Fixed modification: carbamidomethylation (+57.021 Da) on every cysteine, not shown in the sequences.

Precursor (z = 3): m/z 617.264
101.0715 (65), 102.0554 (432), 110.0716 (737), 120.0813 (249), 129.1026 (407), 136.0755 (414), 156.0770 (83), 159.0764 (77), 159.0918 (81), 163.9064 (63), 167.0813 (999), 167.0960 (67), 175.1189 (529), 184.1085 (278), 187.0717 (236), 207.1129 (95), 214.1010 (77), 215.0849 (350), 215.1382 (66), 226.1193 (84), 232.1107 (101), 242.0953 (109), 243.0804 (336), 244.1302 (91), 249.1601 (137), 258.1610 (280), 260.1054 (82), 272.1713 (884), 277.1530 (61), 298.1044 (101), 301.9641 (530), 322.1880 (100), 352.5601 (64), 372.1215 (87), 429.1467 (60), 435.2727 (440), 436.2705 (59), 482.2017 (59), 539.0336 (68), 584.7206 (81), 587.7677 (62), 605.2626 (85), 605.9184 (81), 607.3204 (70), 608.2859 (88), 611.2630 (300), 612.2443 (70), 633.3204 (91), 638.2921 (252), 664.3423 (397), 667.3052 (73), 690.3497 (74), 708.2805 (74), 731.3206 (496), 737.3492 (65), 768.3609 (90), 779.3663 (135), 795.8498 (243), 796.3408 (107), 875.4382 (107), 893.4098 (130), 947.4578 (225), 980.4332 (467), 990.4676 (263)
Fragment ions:
y1+ +R: 175.1189
y2+ +F: 322.1880
y3+ +L: 435.2727
y5+ +GD: 607.3204
y6+ +G: 664.3423
y7+ +D: 779.3663
y8+ +N: 893.4098
y9+ +S: 980.4332
y11++ +GH: 587.7677
y12++ +T: 638.2921
y14++ +GE: 731.3206
y15++ +E: 795.8498
b2+ +QM: 260.1054
b2-H2O+: 242.0953
b2-NH3+: 243.0804
b3-NH3+: 372.1215
b4-NH3+: 429.1467
b11-H2O++: 584.7206
a1+: 101.0715
a2+: 232.1107
p-H2O+++: 611.2630
internal TG: 159.0764
internal EG: 187.0717
E immonium: 102.0554
H immonium: 110.0716
F immonium: 120.0813
Peptide candidates:
  QMEGETGHSNDGGDLFR (near certain, 99%)
Formula: C74H112N24O30S

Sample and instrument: Species sampled: Arabidopsis thaliana. Atlas of the proteome and phosphoproteome of 30 tissues of Arabidopsis thaliana Col-0, with protein complex profiling by size-exclusion chromatography in leaf, flower and root, and a seed protein chase experiment with cycloheximide or MG132 over 8 to 24 h. Each sample was deeply fractionated offline, so runs are fractions of samples. Sample details: strain: Columbia-0; genotype: wild type. The proteins were cleaved with trypsin. Recorded with HCD fragmentation (instrument: Q Exactive HF).